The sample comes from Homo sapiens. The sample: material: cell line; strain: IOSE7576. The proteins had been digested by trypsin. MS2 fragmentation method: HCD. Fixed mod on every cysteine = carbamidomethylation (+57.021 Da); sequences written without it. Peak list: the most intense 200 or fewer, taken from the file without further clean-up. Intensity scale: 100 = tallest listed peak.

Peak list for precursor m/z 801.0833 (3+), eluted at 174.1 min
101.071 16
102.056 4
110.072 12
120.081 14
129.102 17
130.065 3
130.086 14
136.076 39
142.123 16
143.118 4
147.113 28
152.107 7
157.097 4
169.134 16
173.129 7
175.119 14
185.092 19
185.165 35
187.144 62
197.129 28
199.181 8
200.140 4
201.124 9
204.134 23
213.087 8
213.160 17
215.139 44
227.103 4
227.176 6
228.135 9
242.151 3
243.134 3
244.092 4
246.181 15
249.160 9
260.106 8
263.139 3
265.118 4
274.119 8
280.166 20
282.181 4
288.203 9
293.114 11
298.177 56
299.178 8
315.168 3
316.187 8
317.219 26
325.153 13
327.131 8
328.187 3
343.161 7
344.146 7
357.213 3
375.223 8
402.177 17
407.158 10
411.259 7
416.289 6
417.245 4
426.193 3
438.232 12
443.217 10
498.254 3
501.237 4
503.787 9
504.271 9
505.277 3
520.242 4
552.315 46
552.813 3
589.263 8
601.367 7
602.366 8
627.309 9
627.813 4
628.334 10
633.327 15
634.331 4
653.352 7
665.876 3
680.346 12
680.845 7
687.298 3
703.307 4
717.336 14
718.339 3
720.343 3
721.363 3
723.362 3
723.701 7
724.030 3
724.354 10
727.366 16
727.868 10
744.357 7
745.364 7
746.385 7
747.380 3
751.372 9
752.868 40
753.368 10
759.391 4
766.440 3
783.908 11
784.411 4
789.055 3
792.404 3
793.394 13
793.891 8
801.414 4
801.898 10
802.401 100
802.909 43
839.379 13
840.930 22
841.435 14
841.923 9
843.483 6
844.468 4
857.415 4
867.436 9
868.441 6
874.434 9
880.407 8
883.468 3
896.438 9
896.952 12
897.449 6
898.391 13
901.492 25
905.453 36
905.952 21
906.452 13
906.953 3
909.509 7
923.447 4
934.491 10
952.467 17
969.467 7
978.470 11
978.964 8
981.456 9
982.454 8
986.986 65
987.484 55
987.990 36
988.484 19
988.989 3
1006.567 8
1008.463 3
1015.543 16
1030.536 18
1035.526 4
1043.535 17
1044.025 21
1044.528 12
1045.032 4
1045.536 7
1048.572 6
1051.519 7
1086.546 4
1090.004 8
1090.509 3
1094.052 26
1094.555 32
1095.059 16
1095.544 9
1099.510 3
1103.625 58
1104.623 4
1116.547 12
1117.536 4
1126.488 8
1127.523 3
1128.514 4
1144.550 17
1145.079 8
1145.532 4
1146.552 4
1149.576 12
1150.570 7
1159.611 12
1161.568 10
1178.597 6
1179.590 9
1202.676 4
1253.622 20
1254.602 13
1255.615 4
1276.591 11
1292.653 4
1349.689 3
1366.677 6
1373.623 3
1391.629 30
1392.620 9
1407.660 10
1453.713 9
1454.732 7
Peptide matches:
1. LTTLYENLSIHNQQLEEEVK [confident]
Share of listed intensity explained: 38%
Bond coverage: 15 of 19
Protein match: Serine/threonine-protein kinase MRCK alpha (CDC42BPA, Q5VT25)
Protein positions: 786-805
Neutral mass: 2400.228 Da
Interpreted peaks: immonium Q = 101.07, immonium E = 102.06, immonium H = 110.07, y1-H2O = 129.10, y1-NH3 = 130.09, immonium Y = 136.08, y1 = 147.11, a2 = 187.14, b2-H2O = 197.13, b2 = 215.14, y2 = 246.18, b3-H2O = 298.18, b3-H2O isotope = 299.18, int(NLS) = 315.17, b3 = 316.19, y3-H2O = 357.21, y3 = 375.22, int(YEN) = 407.16, b4-H2O = 411.26, y4 = 504.27, y4 isotope = 505.28, int(LYEN) = 520.24, y10 2+ = 627.31, y10 2+ isotope = 627.81, y12 2+ = 727.37, y12 2+ isotope = 727.87, y6 = 746.39, y13 2+ = 783.91, y13 2+ isotope = 784.41, y14 2+ = 840.93, y14 2+ isotope = 841.44, y7-NH3 = 857.42, y15-H2O 2+ = 896.44, y15 2+ = 905.45, y15 2+ isotope = 905.95, y15 2+ 2nd isotope = 906.45, y15 2+ 3rd isotope = 906.95, y16-NH3 2+ = 978.47, y16-NH3 2+ isotope = 978.96, y16 2+ = 986.99, y16 2+ isotope = 987.48, y16 2+ 2nd isotope = 987.99, y16 2+ 3rd isotope = 988.48, b9 = 1035.53, y17 2+ = 1043.54, y18 2+ = 1094.05, y18 2+ isotope = 1094.56, y18 2+ 2nd isotope = 1095.06, y9 = 1116.55, y10 = 1253.62, y12 = 1453.71